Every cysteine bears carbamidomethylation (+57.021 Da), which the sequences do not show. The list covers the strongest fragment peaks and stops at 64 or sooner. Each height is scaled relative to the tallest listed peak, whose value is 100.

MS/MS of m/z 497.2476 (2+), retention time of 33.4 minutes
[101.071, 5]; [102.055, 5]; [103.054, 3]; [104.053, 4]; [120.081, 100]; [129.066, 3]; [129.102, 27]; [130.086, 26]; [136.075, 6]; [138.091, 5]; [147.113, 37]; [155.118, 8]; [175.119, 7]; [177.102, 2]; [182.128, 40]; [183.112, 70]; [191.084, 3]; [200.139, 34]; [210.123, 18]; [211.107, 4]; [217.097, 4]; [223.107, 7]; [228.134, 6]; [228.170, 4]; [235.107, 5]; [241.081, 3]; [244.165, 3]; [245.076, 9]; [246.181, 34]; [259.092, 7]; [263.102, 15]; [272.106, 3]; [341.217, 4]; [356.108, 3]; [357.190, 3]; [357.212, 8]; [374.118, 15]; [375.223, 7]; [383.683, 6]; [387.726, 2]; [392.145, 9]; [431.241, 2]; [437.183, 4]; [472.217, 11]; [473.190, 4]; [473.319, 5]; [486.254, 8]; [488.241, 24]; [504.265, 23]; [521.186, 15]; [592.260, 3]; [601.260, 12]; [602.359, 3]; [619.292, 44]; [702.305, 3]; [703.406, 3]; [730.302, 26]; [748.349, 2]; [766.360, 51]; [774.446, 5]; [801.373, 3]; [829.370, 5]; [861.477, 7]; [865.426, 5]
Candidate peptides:
#1 QVFDEEVK (confident, 99%)
Mass error: -0.8 ppm | Bonds covered: 7 of 7 | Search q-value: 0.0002 | Residues the ladder does not order: none
Fragment ions: Imm-F 120.08, y6 766.36, y5 619.29, y1 147.11, a2 200.14, y2 246.18, y1-H2O 129.10, b6-H2O 730.30, y1-NH3 130.09, precursor-H2O++ 488.24, y4 504.27, b2-H2O 210.12, internal-FD 263.10, internal-DEE 374.12, internal-FDEE 521.19, b5-H2O 601.26, b4-H2O 472.22, internal-DE 245.08, internal-FDE 392.15, y3-H2O 357.21, y4-H2O 486.25, y3 375.22, internal-EE 259.09, y6++ 383.68, b2 228.13, internal-FD-CO 235.11, Imm-E 102.06, b7-H2O 829.37, y7 865.43, a1 101.07, y2-H2O 228.17, b2-NH3 211.11, internal-DEEV 473.19, internal-EE-H2O 241.08, internal-DEE-H2O 356.11, b3-H2O 357.19, y6-H2O 748.35

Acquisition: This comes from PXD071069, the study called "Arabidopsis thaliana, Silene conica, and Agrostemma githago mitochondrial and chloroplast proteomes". The sample: organism: Arabidopsis thaliana; strain: Col-0; material: purified chloroplasts from rosette leaves; time: about 9 weeks after sowing; medium: potting mix, short day (10 h light); extract: PreOmics iST lysis, S-trap tryptic digest. Protein cleavage by trypsin. The instrument was Q Exactive HF, and the fragmentation method was HCD.